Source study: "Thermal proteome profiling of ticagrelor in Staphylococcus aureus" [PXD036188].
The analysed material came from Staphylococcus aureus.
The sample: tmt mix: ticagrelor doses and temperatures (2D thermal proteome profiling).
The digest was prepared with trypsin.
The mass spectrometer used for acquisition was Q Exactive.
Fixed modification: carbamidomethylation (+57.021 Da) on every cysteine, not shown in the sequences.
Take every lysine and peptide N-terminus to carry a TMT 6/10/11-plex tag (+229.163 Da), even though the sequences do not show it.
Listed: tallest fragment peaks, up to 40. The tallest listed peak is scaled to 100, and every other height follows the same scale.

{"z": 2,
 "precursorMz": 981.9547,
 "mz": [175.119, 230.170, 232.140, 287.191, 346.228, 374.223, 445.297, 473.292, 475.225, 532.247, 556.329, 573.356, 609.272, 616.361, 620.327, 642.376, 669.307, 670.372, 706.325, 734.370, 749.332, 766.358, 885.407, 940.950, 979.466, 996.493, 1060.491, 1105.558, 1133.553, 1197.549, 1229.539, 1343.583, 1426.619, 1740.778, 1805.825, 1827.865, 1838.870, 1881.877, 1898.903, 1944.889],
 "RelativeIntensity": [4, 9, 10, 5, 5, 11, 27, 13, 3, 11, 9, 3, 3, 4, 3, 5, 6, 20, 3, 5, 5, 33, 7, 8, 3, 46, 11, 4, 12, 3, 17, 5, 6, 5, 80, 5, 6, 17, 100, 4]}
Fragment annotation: y1 = 175.119, whole tag = 230.170, y2 = 232.140, b1 = 287.191, a2 = 346.228, b2 = 374.223, a3 = 445.297, b3 = 473.292, y5 = 475.225, y6 = 532.247, b4-CH4SO = 556.329, b4 = 620.327, y7 = 669.307, b5-CH4SO = 670.372, b5 = 734.370, y8-NH3 = 749.332, y8 = 766.358, y9-H2O = 885.407, b8-CH4SO = 996.493, b8 = 1060.491, b9-CH4SO = 1133.553, b9 = 1197.549, y12 = 1229.539, y13 = 1343.583, y14-CH4SO = 1426.619
ID: GSVM[+15.9949]NPNDHPHGGGEGR, 0.99
Modifications: oxidation on M4
Formula: C76[13C]4H124N27[15N]O28S
Calculated mass: 1961.8965 Da
Share of listed intensity explained: 53%
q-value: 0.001
Protein: Large ribosomal subunit protein uL2 (rplB, P60431)
Protein positions: 222-238
Protein's organism: Staphylococcus aureus
Precursor neutral mass: 1961.895 Da